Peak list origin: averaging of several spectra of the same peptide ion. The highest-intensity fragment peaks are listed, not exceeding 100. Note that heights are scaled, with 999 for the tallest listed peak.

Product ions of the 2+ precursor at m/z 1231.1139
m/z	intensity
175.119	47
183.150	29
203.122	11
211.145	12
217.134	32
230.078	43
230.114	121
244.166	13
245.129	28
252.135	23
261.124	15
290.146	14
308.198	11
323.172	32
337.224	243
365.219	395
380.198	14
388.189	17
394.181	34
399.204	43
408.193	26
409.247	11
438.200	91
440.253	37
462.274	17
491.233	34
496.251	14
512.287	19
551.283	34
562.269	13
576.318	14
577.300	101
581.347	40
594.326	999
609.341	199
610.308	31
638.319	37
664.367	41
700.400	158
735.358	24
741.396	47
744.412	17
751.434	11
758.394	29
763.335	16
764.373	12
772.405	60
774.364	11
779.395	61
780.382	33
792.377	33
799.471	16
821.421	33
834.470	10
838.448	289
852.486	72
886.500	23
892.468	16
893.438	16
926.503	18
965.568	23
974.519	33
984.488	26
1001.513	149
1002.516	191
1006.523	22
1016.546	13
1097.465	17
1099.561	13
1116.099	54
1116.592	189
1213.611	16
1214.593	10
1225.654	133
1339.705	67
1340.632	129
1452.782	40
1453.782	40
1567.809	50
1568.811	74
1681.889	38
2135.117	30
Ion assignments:
y1 175.119
y2 290.146
y6 700.400
y7 799.471
y8 886.500
y11 1225.654
y13 1453.782
y14 1568.811
y15 1681.889
y19 2135.117
y20^2 1116.592
b2 230.078
b8 893.438
b7-17 763.335
Candidate: DNPPQDLIDLN[Deamidated]PNQSVPTLVDR, secure, 98%
Formula: C105H169N29O39
Calculated mass: 2460.2132 Da
Protein match: Stringent starvation protein A (sspA, P0ACA3)
Location: 44-65
Taxon: Escherichia coli
Residues the ladder does not order: D1-N2, P4-L7, L10-N11, P12-Q14, P17-V20

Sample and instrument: Sample from Escherichia coli. The method of fragmentation was HCD.